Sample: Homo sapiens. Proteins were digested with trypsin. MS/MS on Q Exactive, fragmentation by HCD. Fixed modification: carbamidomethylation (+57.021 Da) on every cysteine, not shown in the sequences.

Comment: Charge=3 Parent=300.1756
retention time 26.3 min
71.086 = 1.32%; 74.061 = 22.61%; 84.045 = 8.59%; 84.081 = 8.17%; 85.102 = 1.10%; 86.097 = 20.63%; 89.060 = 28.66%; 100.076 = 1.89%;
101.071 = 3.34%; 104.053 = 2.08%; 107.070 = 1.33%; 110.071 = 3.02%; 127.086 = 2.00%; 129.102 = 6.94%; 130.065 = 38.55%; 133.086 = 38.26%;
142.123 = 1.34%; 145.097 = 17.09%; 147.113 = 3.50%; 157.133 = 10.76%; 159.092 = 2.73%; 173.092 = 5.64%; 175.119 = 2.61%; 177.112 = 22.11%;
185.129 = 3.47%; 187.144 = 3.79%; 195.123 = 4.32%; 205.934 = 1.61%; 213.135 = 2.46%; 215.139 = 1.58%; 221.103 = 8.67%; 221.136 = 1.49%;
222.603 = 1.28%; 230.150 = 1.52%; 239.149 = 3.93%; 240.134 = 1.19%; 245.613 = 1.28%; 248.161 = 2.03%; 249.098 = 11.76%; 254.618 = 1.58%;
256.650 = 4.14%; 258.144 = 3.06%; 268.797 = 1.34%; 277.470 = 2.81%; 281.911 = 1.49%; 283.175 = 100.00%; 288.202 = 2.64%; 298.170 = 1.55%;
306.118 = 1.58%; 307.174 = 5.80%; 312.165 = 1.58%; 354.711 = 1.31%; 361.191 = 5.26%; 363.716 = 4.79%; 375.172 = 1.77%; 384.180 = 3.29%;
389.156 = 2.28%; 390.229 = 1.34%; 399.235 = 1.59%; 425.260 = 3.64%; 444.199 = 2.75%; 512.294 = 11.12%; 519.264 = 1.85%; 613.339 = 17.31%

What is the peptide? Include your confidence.
1. TALTSHLR (confidence 99%)

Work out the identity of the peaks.
- 175.12: y1
- 288.20: y2
- 425.26: y3
- 213.14: y3²⁺
- 512.29: y4
- 256.65: y4²⁺
- 613.34: y5
- 307.17: y5²⁺
- 363.72: y6²⁺
- 399.24: y7²⁺
- 173.09: b2
- 298.17: y5-H2O²⁺
- 354.71: y6-H2O²⁺
- 390.23: y7-H2O²⁺
- 74.06: a1
- 145.10: a2
- 86.10: imm L/I
- 110.07: imm H

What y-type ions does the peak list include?
y1, y2, y3, y4, y5, y6 and y7.

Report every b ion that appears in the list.
b2.